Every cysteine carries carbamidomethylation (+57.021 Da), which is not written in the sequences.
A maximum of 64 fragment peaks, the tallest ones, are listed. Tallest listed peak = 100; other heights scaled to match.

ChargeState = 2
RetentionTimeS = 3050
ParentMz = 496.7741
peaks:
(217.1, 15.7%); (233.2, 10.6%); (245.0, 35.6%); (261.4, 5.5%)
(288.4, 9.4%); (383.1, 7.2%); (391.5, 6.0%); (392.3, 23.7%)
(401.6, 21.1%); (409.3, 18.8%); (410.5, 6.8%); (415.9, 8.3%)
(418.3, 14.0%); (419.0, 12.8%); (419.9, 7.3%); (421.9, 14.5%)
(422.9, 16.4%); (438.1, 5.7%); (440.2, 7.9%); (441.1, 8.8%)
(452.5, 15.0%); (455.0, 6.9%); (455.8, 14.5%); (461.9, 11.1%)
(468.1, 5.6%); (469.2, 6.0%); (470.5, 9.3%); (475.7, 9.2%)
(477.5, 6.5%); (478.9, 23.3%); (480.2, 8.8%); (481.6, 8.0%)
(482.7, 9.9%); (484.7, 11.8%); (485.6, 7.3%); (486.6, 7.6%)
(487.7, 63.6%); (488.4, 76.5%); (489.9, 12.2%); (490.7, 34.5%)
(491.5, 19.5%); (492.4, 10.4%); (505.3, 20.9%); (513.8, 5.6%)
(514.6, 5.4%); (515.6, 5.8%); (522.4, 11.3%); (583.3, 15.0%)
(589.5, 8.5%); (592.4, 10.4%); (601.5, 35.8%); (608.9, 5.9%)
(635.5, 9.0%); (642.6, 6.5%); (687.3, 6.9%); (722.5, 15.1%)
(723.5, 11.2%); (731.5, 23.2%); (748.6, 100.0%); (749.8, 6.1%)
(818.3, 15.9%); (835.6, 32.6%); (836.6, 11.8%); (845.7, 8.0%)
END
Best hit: DEFLSLLR, probability 99%
Modifications: none
Theoretical neutral mass: 991.5338 Da
Error: -0.2 ppm
Bonds covered: 6 of 7
Order not shown by the fragments: D1-E2
Peaks accounted for: 217.1 a2, 245.0 b2 or y4^2+, 288.4 y2, 392.3 b3, 487.7 precursor-H2O^2+, 488.4 y4, 505.3 b4, 592.4 b5, 601.5 y5, 687.3 b6-H2O, 731.5 y6-NH3, 748.6 y6, 818.3 b7

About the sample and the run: Recorded for this sample: organism: Glycine max. Digestion enzyme: trypsin. These spectra were measured on LTQ Orbitrap. Low-resolution MS/MS; allow 0.5 m/z on fragment masses.